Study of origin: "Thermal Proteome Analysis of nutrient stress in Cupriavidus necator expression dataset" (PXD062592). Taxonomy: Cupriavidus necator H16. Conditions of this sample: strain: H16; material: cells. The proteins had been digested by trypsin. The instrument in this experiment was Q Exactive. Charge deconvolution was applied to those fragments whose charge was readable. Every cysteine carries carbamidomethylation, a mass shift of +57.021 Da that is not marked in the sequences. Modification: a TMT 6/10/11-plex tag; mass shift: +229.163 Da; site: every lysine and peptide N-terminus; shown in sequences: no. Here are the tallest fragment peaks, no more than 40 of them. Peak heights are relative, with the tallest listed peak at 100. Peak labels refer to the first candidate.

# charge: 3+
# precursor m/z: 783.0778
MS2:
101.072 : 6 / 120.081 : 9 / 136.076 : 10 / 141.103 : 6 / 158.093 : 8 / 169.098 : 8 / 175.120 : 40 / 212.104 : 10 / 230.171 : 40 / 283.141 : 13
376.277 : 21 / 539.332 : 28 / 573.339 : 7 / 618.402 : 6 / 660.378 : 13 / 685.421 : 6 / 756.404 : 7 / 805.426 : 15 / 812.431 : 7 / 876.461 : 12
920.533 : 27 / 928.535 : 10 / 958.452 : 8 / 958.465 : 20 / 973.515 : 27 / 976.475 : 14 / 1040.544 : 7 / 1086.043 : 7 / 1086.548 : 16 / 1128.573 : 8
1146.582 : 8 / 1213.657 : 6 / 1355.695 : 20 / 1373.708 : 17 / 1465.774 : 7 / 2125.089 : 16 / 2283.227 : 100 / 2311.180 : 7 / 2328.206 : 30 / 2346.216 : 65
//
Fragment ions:
imm Q: 101.07
y1-17: 158.09
y1: 175.12
tag ion: 230.17
b4: 660.38
y8: 928.54
y9-17: 1040.54
b10-64: 1355.70
First choice: TTLDM(ox)QNQLEGLRQEVAR - 0.35 or TTIDM(ox)QNQLEGLRQEVAR - 0.25
Observed mass: 2346.212 Da